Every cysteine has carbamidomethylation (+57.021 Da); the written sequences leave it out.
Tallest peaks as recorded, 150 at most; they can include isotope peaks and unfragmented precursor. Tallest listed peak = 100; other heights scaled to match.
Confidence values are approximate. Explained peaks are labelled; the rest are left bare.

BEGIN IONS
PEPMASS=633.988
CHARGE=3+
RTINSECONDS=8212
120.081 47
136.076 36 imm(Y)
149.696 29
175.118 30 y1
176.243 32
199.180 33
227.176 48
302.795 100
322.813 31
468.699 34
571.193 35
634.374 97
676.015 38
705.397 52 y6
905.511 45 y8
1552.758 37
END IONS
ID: GTSYEIMNVSLTQTLSR
Confidence in the match: tentative
Observed mass: 1898.942 Da

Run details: Organisms in this study: Candida albicans and Proteus mirabilis HI4320. The enzyme used for digestion was trypsin. Source instrument: Q Exactive HF.